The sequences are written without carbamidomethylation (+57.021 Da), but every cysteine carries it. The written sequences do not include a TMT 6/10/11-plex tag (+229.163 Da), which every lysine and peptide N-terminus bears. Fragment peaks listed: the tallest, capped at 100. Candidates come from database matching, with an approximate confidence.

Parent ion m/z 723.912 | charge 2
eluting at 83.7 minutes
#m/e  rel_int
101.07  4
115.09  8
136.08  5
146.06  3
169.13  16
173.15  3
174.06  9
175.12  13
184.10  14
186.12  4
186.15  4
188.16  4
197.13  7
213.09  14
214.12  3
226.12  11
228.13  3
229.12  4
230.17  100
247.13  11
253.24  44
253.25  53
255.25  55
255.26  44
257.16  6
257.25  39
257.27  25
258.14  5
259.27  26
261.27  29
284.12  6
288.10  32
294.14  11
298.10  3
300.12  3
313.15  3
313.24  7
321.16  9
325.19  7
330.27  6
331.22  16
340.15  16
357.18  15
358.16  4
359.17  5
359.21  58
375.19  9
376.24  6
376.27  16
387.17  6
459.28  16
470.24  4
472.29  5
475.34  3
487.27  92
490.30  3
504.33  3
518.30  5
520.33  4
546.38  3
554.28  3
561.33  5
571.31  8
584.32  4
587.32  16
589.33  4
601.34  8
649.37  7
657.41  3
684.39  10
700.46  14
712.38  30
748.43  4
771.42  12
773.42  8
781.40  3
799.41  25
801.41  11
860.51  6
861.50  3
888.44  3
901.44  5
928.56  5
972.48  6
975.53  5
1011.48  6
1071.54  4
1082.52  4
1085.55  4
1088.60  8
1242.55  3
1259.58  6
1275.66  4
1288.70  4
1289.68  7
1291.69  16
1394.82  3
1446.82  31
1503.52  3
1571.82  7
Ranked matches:
* EIN(+0.98)GEQAVK 0.60
* other 0.40
Observed mass: 1445.809 Da
Assignments:
Imm-Q: 101.07
cleaved tag: 230.17
a1+: 331.22
b1+: 359.21
y1+: 376.27
b2+: 472.29
y2+: 475.34
y3+: 546.38
b3+: 587.32
y4-NH3+: 657.41
y6+: 860.51
b6+: 901.44
b7+: 972.48
y7+: 975.53
b8+: 1071.54
y8+: 1088.60
parent+: 1446.82

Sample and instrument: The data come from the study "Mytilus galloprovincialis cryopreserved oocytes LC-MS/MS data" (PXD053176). The biological material was derived from Mytilus galloprovincialis. The sample: material: oocytes; multiplexed conditions: seawater control, DMSO 1.5 M, ethylene glycol 1.5 M, each cryoprotectant with flash freezing or monitored slow freezing; fraction: 1. The proteins were cleaved with trypsin. Acquisition was done on LTQ Orbitrap Elite.